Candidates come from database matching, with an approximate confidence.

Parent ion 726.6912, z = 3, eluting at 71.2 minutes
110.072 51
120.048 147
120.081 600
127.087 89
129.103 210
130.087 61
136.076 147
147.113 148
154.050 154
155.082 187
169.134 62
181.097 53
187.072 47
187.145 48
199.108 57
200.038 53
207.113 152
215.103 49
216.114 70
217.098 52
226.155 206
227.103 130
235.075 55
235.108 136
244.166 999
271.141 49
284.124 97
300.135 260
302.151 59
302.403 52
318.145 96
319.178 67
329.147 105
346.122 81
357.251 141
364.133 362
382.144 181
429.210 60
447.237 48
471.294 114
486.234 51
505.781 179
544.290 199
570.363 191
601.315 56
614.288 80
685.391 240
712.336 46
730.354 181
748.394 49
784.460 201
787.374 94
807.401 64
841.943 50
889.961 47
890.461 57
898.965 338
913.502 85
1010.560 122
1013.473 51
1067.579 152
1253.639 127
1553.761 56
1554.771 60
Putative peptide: FSM(+15.99)PGFK(+114.04)GEGPEVDVNLPK, 0.99
Calculated monoisotopic mass: 2177.0463 Da; Intensity explained: 79%; Backbone bonds with an ion: 14 of 18; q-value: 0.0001; From protein: Neuroblast differentiation-associated protein AHNAK (AHNAK, Q09666); Neutral mass: 2177.052 Da
Fragment ions:
y2	244.166
immonium F	120.081
b3-H2O	364.133
y16++	898.965
y6	685.391
y1-H2O	129.103
y2-H2O	226.155
y7	784.460
int PGFK(+114.04)	544.290
y5	570.363
int PG	155.082
int PGFK(+114.04)GE	730.354
b3	382.144
y9++	505.781
y10	1067.579
a2	207.113
y1	147.113
y3	357.251
b2	235.108
int PE	227.103
y12	1253.639
y9	1010.560
y4	471.294
int DVN	329.147
int EGP	284.124
b3-CH4SO	318.145
int PG-CO	127.087
y8	913.502
y1-NH3	130.087
int K(+114.04)GE	429.210
int PGF	302.151
int PE-CO	199.108
y16-H2O++ 13C	890.461
int PGFK(+114.04)G	601.315
int SM(+15.99)	235.075
b2-H2O	217.098
int K(+114.04)GEG	486.234
y13++	748.394
int VD	215.103
int GFK(+114.04)	447.237
y16-H2O++	889.961
int GE	187.072

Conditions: The analysed material came from Homo sapiens. The sample: strain: U2OS; material: cells; treatment: MG132 (proteasome inhibitor); dose: 10 µM; time: 4 h; medium: DMEM with 10% fetal bovine serum; extract: diGly (K-ε-GG) antibody enrichment; fraction: pool P2. Protease used: trypsin. MS2 spectra: HCD, acquired on Q Exactive.